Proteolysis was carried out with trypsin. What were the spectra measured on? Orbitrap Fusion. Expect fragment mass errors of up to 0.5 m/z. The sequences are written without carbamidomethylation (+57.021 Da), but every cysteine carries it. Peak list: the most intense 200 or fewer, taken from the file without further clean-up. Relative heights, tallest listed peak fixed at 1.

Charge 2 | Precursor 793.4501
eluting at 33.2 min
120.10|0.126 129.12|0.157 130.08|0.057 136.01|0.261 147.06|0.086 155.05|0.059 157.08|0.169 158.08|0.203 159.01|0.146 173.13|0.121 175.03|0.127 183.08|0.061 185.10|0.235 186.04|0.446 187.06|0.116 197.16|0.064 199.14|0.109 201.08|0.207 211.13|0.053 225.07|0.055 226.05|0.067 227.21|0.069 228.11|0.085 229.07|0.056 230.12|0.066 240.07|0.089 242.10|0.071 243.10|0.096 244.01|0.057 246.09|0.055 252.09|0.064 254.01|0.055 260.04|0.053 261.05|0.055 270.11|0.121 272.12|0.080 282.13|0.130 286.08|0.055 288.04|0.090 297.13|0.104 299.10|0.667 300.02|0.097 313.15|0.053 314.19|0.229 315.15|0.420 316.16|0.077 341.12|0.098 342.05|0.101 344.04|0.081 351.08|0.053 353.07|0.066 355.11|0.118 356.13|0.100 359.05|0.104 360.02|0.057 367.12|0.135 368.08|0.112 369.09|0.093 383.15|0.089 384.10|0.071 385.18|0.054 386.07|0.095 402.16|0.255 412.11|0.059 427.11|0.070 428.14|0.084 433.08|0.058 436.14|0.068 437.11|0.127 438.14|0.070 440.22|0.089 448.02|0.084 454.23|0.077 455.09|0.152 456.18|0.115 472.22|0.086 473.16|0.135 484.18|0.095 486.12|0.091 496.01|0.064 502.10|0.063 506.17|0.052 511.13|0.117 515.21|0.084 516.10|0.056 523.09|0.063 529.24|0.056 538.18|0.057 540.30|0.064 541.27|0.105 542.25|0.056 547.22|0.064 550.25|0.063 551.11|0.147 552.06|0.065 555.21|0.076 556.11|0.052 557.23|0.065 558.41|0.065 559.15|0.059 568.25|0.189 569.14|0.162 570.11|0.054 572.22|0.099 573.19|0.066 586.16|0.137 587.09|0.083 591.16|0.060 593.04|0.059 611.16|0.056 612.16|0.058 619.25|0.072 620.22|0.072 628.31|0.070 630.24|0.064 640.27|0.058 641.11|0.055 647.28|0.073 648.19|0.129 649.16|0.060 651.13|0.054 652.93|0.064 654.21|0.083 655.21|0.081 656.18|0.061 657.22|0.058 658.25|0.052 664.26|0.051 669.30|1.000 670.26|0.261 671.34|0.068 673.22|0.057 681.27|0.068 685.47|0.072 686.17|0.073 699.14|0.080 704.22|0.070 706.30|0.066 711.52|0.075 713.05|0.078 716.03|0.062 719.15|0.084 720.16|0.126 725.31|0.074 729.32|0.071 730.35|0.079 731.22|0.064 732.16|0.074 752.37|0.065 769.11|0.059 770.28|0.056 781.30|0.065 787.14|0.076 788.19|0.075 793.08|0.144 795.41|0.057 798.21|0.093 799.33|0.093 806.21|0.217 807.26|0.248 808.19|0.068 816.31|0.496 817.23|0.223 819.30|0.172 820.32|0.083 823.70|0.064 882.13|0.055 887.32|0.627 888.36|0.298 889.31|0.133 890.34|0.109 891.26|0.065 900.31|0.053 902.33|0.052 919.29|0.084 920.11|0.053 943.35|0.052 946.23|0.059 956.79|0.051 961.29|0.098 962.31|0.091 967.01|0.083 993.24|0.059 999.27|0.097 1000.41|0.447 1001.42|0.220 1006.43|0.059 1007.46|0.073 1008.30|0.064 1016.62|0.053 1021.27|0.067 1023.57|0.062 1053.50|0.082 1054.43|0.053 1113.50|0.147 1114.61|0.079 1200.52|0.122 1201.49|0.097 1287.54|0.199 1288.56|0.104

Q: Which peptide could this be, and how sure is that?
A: NAISSLLAFPGLSPAK, 99%

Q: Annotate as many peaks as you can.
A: 120.10 imm(F), 147.06 y1, 158.08 a2, 186.04 b2, 201.08 y2-NH3, 282.13 b3-NH3, 297.13 y3-H2O, 299.10 b3, 315.15 y3, 386.07 b4, 402.16 y4, 455.09 b5-H2O, 473.16 b5, 515.21 y5, 555.21 y6-NH3, 568.25 b6-H2O, 572.22 y6, 586.16 b6, 669.30 y7, 670.26 y7 iso1, 681.27 b7-H2O, 752.37 b8-H2O, 816.31 y8, 817.23 y8 iso1, 887.32 y9, 888.36 y9 iso1, 1000.41 y10, 1001.42 y10 iso1, 1053.50 b11-H2O, 1113.50 y11, 1114.61 y11 iso1, 1200.52 y12, 1201.49 y12 iso1, 1287.54 y13, 1288.56 y13 iso1